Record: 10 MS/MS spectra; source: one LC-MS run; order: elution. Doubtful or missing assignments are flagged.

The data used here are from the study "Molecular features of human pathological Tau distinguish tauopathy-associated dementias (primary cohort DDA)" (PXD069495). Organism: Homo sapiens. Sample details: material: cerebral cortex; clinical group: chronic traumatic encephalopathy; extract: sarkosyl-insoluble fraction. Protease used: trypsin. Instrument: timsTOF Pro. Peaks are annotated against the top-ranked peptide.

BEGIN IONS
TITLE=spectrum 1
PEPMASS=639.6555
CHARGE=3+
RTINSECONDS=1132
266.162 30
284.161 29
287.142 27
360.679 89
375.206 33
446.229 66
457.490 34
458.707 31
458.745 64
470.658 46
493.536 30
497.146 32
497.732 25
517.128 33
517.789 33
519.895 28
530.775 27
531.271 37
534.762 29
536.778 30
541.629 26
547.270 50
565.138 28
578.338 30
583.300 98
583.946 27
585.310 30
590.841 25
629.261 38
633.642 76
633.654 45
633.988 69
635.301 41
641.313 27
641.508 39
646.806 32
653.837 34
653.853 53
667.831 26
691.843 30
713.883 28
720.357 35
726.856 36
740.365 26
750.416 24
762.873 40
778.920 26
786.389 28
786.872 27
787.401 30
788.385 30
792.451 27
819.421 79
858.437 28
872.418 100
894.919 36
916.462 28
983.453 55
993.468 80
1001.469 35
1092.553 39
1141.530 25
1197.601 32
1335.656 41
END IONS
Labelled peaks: y3 375.21, y4 446.23, y5 583.30, y6 720.36, y6^2 360.68, y7 819.42, y8 916.46, y8^2 458.75, y10^2 530.78, y15^2 788.39, b8 786.39, b11 1001.47, b13 1197.60, b14^2 667.83, b11-H2O 983.45, b16-H2O^2 762.87, parent-H2O^3 633.65, parent-NH3^3 633.99, int SPV 284.16
Peptide call: AGGRPPSYAGSPVHHAAER [confident, 99%]

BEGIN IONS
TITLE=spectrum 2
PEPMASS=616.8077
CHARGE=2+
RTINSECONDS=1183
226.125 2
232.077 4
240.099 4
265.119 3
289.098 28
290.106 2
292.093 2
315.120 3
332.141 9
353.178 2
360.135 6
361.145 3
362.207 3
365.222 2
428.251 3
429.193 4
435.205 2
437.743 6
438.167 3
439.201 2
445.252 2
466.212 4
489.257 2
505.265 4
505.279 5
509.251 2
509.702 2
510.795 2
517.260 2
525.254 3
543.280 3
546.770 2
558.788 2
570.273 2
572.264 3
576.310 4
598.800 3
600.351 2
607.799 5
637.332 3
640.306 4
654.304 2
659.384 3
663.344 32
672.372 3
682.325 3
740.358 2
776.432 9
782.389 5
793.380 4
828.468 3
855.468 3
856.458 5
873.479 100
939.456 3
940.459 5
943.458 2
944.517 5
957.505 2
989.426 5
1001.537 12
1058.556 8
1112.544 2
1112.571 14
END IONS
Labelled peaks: y4 505.28, y5 576.31, y6 663.34, y7 776.43, y8 873.48, y9 944.52, y10 1001.54, y11 1058.56, b2 232.08, b3 289.10, b4 360.14, b6 570.27, y8-H2O 855.47, y8-NH3 856.46, a4 332.14, parent-H2O^2 607.80
Peptide call: C[Propionamide]GGAPLSATTQR [confident, 99%]

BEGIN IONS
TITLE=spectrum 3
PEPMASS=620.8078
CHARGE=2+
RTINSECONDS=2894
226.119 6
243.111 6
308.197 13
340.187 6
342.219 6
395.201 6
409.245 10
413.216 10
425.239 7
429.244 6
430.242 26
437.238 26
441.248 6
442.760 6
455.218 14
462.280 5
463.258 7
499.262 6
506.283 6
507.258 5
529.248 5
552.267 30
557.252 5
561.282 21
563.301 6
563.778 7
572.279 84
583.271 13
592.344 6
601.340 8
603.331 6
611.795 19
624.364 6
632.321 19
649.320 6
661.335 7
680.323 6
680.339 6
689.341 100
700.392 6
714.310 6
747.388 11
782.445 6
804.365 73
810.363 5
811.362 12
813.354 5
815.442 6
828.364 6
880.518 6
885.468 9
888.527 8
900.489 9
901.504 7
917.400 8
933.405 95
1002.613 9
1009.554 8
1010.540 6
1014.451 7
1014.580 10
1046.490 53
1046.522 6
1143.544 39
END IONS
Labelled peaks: y4 430.24, y5 561.28, y6 632.32, y7 689.34, y8 804.37, y9 933.41, y10 1046.49, y11 1143.54, y11^2 572.28, b3 308.20, b4 437.24, b5 552.27, b7 680.32, b8 811.36, y4-NH3 413.22, a4 409.25, parent-H2O^2 611.80, int PLE 340.19, int PLEDGA 583.27
Peptide call: PPLEDGAMPSAR [confident, 99%]

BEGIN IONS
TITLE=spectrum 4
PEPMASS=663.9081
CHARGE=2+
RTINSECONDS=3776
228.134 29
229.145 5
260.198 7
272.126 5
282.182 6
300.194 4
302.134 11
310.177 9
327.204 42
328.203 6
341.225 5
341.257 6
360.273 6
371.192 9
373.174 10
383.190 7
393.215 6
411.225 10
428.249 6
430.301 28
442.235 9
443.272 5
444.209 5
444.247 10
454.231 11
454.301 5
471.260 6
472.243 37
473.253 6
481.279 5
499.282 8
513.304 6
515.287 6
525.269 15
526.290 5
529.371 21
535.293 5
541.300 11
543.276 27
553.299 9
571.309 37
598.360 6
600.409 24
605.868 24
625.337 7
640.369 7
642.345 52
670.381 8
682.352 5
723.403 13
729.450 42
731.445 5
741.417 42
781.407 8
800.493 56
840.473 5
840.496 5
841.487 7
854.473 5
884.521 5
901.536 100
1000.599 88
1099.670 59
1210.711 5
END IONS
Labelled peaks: y2 260.20, y4 430.30, y5 529.37, y6 600.41, y7 729.45, y8 800.49, y9 901.54, y10 1000.60, y11 1099.67, b2 228.13, b3 327.20, b6 598.36, y3-H2O 341.26, y9-NH3 884.52, y12-NH3 1210.71, b3-NH3 310.18, b8-NH3 781.41, int AEA 272.13, int VVT-H2O 282.18, int VVT 300.19, int TAE 302.13, int AEAV 371.19, int TAEA 373.17, int QVVT 428.25
Peptide call: VQVVTAEAVAVLK [confident, 99%]

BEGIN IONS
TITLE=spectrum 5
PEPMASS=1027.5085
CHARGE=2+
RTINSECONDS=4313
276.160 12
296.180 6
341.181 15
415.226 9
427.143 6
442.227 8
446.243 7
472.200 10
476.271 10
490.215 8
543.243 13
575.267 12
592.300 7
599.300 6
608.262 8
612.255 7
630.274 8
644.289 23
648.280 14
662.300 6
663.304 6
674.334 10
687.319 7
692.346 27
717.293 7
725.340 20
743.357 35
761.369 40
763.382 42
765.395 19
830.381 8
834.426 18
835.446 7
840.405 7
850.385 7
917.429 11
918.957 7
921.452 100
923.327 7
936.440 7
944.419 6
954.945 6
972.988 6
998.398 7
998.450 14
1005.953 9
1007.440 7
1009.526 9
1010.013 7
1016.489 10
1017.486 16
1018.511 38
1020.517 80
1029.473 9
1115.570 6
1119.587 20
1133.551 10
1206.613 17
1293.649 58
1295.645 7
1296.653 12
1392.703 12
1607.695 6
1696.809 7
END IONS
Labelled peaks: y2 276.16, y4 476.27, y6 692.35, y7 763.38, y8 834.43, y9 921.45, y10 1020.52, y11 1119.59, y12 1206.61, y13 1293.65, y14 1392.70, b6 575.27, b7 662.30, b8 761.37, b12 1133.55, y6-H2O 674.33, b4-H2O 341.18, b5-H2O 442.23, b7-H2O 644.29, b8-H2O 743.36, b9-H2O 830.38, b10-H2O 917.43, b11-H2O 1016.49, b11-NH3 1017.49, b12-H2O 1115.57, parent-H2O^2 1018.51
Peptide call: ISSATN[Deamidated]SVSSVVSAATDTVEK [confident, 99%]

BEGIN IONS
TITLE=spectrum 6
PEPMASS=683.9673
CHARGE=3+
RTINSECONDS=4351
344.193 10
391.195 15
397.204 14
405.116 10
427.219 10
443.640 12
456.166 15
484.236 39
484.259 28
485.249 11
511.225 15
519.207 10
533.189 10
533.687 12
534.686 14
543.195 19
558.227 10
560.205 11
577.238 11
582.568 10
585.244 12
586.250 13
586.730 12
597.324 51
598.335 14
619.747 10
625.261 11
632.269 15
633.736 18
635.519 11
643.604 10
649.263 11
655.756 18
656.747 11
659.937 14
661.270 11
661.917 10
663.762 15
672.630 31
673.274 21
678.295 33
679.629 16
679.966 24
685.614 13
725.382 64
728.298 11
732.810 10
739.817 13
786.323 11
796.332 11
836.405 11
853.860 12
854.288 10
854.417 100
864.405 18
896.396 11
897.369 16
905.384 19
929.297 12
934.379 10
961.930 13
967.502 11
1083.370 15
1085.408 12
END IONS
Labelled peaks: y3 397.20, y4 484.24, y5 597.32, y6 725.38, y7 854.42, y8 967.50, y8^2 484.26, y14^2 853.86, b9 1083.37, y7-H2O 836.41, b4-H2O 427.22, parent-NH3^3 678.30
Peptide call: ELTTEIDNNIEQISSYK and an iron(III) ion in place of three protons (+52.911 Da), position not fixed by the fragments [possible, 40%]

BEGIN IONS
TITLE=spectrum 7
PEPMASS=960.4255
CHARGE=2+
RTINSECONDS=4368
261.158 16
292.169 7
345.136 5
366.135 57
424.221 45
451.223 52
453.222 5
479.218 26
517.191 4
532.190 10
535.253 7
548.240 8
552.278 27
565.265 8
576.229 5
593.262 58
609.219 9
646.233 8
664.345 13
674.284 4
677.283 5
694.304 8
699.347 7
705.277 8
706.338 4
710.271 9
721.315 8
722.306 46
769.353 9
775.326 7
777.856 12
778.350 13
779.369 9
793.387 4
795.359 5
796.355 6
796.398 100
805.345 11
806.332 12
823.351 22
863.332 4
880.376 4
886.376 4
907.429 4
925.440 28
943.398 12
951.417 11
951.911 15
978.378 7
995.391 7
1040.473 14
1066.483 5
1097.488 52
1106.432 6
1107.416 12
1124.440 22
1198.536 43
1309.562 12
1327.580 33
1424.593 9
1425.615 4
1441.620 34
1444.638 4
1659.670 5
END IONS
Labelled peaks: y2 261.16, y3 424.22, y4 552.28, y5 699.35, y6 796.40, y7 925.44, y8 1040.47, y9 1097.49, y10 1198.54, y11 1327.58, y12 1441.62, y12^2 721.32, y13^2 777.86, b3 366.14, b4 479.22, b5 593.26, b6 722.31, b7 823.35, b8 880.38, b9 995.39, b10 1124.44, b14 1659.67, y4-NH3 535.25, y6-NH3 779.37, y7-H2O 907.43, y11-H2O 1309.56, y12-NH3 1424.59, y13-NH3^2 769.35, b5-NH3 576.23, b6-NH3 705.28, b7-H2O 805.35, b7-NH3 806.33, b8-NH3 863.33, b9-NH3 978.38, b10-H2O 1106.43, b10-NH3 1107.42, a4 451.22, a5 565.27, a6 694.30, a7 795.36, parent-H2O^2 951.42, parent-NH3^2 951.91, int PFQYK 664.35, y13^2 isotope 778.35
Peptide call: TC[Trioxidation]LLNETGDEPFQYKN [probable, 85%]

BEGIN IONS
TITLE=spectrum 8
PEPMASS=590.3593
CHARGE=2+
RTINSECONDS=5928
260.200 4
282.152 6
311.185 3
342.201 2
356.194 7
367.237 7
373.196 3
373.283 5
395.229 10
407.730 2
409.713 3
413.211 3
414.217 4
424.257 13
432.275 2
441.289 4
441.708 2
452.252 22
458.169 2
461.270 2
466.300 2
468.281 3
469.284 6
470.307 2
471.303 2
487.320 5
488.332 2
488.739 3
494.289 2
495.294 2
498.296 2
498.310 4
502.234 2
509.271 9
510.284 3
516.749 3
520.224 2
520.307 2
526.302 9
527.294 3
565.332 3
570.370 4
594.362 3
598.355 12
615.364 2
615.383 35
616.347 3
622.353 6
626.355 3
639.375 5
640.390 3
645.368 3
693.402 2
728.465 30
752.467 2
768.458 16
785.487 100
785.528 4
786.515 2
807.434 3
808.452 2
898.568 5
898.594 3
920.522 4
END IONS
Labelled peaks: y2 260.20, y3 373.28, y4 487.32, y5 615.38, y6 728.47, y7 785.49, y8 898.57, b4 395.23, b5 452.25, b6 565.33, b7 693.40, b8 807.43, b9 920.52, y5-NH3 598.36, y7-NH3 768.46, a4 367.24, a5 424.26, int LQN 356.19
Peptide call: [Glu->pyro-Glu]-EGLLGLQNLLK [likely, 75%]

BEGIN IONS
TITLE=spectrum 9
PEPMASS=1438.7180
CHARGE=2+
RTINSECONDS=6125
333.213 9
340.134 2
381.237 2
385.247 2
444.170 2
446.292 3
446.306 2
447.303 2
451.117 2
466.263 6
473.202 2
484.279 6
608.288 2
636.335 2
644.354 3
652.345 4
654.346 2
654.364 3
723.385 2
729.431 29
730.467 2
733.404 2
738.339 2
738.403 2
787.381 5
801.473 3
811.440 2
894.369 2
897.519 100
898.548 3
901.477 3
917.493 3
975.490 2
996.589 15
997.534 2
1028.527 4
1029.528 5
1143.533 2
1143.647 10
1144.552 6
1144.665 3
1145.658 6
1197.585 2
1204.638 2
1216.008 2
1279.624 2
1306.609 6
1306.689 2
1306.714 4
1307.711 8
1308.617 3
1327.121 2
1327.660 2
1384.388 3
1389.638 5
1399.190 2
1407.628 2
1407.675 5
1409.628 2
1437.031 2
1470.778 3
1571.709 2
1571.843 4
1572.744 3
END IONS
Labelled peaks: y3 333.21, y4 446.29, y6 729.43, y8 897.52, y9 996.59, y10 1143.65, y11 1306.71, b5 484.28, b8 787.38, b10 1028.53, b11 1143.53, b12 1306.61, b13 1407.68, y19-H2O^2 1144.55, b5-H2O 466.26, b7-H2O 654.35, b13-H2O 1389.64, int PAPWLS 652.35, b10 isotope 1029.53
Peptide call: [Delta:H(2)C(2)]-IVSSASTDLQDYTYYFVPAPWLSVK [probable, 85%]

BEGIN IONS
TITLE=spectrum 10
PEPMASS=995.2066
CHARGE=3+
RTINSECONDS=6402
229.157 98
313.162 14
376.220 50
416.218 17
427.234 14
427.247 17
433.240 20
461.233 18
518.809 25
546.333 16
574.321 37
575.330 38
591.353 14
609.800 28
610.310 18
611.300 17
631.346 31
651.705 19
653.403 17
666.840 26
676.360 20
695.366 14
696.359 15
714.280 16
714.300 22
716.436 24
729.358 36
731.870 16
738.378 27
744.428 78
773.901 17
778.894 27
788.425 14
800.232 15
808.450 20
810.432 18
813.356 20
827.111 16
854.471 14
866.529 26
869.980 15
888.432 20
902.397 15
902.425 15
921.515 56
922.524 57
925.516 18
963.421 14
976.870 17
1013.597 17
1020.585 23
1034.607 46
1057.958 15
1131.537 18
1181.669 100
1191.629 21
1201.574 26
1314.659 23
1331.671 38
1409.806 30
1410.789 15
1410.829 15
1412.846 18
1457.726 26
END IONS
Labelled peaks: y2 229.16, y3 376.22, y13 1409.81, b4 461.23, b5 574.32, b6 631.35, b7 744.43, b10 1131.54, b12 1331.67, b14-H2O 1457.73, a4 433.24, a7 716.44
Peptide call: FVDVLGLEEESLGSVPAPAC[Propionamide]ALLLLFPL [probable, 90%]